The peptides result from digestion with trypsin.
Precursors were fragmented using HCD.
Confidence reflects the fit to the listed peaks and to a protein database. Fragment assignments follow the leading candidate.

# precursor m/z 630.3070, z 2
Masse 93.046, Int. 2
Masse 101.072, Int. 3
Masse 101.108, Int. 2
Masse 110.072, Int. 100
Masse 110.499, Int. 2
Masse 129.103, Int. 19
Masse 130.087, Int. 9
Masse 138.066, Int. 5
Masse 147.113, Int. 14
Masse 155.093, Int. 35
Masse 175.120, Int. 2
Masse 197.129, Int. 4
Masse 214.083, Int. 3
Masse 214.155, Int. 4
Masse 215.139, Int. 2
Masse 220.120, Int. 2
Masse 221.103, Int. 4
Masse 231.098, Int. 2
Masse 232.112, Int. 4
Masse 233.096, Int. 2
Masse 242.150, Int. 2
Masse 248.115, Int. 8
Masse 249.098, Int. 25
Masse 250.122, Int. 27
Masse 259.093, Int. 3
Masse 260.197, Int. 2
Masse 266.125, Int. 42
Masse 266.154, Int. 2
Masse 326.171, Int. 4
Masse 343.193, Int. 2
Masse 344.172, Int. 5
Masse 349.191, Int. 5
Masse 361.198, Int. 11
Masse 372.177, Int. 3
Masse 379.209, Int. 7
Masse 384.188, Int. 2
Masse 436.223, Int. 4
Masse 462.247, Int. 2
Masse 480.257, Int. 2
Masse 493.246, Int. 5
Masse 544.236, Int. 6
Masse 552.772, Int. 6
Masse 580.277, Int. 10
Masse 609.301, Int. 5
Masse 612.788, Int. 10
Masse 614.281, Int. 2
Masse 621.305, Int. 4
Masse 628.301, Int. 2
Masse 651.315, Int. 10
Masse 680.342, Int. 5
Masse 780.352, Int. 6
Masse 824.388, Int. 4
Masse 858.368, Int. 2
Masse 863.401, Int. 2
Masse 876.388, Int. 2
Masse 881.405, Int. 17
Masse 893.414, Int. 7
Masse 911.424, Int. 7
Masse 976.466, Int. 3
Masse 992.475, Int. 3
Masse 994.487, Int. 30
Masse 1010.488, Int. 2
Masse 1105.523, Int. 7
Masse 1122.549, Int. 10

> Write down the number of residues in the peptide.
12 residues in total.

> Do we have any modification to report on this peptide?
None.

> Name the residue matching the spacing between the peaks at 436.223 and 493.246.
The observed gap, 57.023, agrees with the residue mass of glycine (G), 57.021.

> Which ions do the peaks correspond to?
{"147.113": "y1 +K", "250.122": "y2 +C", "349.191": "y3 +V", "436.223": "y4 +S", "493.246": "y5 +G", "580.277": "y6 +S", "651.315": "y7 +A", "780.352": "y8 +E", "881.405": "y9 +T", "994.487": "y10 +L", "1122.549": "y11 +Q", "266.125": "b2 +HQ", "379.209": "b3 +L", "480.257": "b4 +T", "609.301": "b5 +E", "680.342": "b6 +A", "384.188": "b7(2+) +S", "824.388": "b8 +G", "911.424": "b9 +S", "1010.488": "b10 +V", "129.103": "y1-H2O", "130.087": "y1-NH3", "232.112": "y2-H2O", "233.096": "y2-NH3", "863.401": "y9-H2O", "1105.523": "y11-NH3", "552.772": "y11-H2O(2+)", "248.115": "b2-H2O", "249.098": "b2-NH3", "361.198": "b3-H2O", "462.247": "b4-H2O", "893.414": "b9-H2O", "992.475": "b10-H2O", "621.305": "precursor-H2O(2+)", "197.129": "internal LT-H2O", "214.155": "internal QL-CO", "215.139": "internal LT", "231.098": "internal TE", "242.150": "internal QL", "101.072": "immonium Q", "101.108": "immonium K", "110.072": "immonium H"}

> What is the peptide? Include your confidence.
1. HQLTEASGSVCK, probability 0.99

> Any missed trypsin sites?
No site was missed.

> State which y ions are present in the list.
y1, y2, y3, y4, y5, y6, y7, y8, y9, y10 and y11.